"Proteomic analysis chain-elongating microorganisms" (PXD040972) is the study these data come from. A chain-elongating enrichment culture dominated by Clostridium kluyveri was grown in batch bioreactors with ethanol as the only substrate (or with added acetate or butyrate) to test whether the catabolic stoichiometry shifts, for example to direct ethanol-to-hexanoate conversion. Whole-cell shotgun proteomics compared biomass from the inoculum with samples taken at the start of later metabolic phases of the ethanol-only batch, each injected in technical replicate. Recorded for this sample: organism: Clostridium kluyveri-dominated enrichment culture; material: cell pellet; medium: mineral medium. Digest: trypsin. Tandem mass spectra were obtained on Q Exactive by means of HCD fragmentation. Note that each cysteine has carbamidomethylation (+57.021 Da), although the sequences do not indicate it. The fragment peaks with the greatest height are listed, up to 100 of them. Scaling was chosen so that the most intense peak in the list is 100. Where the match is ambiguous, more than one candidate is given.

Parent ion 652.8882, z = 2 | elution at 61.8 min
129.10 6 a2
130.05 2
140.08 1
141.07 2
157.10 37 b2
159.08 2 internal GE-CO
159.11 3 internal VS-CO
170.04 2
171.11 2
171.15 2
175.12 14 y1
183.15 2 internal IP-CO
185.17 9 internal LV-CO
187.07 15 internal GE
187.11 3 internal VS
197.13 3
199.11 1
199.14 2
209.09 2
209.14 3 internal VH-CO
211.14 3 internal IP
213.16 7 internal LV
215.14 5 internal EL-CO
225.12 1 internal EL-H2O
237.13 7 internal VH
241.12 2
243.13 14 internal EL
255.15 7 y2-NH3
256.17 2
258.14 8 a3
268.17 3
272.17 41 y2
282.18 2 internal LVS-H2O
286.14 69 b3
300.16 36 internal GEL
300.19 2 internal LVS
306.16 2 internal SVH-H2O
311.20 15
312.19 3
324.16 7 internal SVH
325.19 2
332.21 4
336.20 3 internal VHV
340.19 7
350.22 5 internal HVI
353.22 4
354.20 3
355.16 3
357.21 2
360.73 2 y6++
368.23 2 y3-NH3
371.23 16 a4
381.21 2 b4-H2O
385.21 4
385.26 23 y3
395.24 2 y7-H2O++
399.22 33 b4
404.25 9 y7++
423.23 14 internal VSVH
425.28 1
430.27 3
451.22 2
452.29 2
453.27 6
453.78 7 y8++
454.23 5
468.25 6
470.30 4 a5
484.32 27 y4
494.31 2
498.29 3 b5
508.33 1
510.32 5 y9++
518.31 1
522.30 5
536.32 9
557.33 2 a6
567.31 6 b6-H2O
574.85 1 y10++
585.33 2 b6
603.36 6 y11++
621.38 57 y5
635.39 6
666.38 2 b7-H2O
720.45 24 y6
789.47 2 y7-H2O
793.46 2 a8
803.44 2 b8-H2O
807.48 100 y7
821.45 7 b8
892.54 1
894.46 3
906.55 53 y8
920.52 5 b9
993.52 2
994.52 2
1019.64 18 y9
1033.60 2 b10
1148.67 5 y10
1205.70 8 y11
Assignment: VGELVSVHVIPR [0.80]; or VGEIVSVHVIPR [0.15]
Measured neutral mass: 1303.762 Da